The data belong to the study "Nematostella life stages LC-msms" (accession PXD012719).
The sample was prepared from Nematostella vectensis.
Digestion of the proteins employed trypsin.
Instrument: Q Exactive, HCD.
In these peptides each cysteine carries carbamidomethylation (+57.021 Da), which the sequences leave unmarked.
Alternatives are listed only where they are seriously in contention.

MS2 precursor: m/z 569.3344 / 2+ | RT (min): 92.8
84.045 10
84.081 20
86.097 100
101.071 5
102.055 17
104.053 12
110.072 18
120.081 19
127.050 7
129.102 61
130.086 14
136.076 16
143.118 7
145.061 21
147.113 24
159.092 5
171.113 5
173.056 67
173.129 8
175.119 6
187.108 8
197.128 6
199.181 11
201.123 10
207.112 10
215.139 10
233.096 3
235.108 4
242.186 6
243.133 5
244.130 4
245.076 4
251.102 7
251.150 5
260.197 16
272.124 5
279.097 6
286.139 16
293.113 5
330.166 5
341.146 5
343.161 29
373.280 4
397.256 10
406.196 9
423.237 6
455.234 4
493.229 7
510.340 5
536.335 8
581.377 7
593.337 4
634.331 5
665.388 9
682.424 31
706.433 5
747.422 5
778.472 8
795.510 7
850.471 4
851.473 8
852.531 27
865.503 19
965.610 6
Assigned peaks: imm E-H2O at 84.045 | imm K-NH3 at 84.081 | imm L/I at 86.097 | imm E at 102.055 | imm H at 110.072 | y1-H2O at 129.102 | y1-NH3 at 130.086 | internal-IG-CO at 143.118 | a1 at 145.061 | y1 at 147.113 | internal-IG at 171.113 | b1 at 173.056 | internal-IT-H2O at 197.128 | internal-IT at 215.139 | y2-H2O at 242.186 | internal-LH at 251.150 | y2 at 260.197 | b2 at 286.139 | b3 at 343.161 | y3 at 397.256 | internal-TALH at 423.237 | y4 at 510.340 | y5 at 581.377 | y6 at 682.424 | y7 at 795.510 | y8 at 852.531 | y9 at 965.610
Proposed sequence: [Carbamyl]-EIGITALHIK [high]
Theoretical neutral mass: 1136.6554 Da
Intensity explained: 67%
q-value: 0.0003
Neutral mass: 1136.654 Da